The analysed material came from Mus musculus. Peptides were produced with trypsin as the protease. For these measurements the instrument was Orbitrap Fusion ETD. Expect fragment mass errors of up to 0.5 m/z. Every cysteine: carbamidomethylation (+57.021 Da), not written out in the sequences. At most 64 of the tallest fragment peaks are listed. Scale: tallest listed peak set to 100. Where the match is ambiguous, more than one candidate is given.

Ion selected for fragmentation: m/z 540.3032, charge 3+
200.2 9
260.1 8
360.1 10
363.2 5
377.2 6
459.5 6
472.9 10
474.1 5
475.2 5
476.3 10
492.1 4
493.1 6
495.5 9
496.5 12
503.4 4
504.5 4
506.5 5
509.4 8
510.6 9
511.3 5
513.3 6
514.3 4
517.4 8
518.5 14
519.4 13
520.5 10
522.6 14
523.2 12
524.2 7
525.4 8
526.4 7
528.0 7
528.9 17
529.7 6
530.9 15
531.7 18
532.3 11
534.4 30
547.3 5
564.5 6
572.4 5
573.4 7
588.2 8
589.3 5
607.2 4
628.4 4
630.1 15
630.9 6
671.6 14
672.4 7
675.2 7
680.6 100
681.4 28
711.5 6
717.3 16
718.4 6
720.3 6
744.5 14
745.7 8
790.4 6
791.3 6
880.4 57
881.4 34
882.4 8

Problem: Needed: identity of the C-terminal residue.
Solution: Arginine, R.

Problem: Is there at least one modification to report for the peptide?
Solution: Negative.

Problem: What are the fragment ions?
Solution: 377.2 -> y_3 +TTR, 476.3 -> y_4 +V, 547.3 -> y_5 +A, 790.4 -> y_7 +DQ, 509.4 -> y_9++ +VK, 573.4 -> y_10++ +Q, 630.1 -> y_11++ +L, 680.6 -> y_12++ +T, 744.5 -> y_13++ +K, 260.1 -> b_2 +MK, 472.9 -> b_8++, 572.4 -> b_10++ +QA, 360.1 -> y_3-NH3, 534.4 -> parent-H2O+++

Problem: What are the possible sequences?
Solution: {"MKTLQVKDQAVTTR": "near certain"}